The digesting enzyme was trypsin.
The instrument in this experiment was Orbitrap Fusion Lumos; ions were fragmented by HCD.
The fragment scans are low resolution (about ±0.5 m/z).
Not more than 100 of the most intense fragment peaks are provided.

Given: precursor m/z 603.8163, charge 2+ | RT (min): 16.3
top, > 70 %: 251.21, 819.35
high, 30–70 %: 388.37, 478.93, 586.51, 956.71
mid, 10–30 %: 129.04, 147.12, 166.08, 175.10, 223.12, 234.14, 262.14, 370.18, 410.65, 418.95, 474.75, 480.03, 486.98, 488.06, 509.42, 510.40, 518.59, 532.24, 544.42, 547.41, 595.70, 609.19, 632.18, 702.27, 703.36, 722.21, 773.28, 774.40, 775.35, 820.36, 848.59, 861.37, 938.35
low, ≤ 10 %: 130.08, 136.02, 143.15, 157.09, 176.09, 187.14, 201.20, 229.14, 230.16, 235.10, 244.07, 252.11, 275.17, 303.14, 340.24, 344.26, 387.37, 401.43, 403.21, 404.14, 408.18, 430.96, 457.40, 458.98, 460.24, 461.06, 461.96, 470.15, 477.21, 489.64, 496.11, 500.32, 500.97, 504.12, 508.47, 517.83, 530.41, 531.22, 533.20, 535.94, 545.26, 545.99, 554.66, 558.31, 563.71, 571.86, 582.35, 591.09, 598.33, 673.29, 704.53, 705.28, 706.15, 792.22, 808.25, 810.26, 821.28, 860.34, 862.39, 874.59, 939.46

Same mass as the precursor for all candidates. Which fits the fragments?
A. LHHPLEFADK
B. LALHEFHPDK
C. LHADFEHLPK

A, LHHPLEFADK.

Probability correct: 0.99
Identified fragments:
- y1, 147.12
- y2, 262.14
- y5, 609.19
- y7, 819.35
- y8, 956.71
- y8^2, 478.93
- y9^2, 547.41
- b2, 251.21
- b3, 388.37
- b5, 598.33
- b7, 874.59
- b3-18, 370.18
- a2, 223.12
- a4, 457.40
- y7+i, 820.36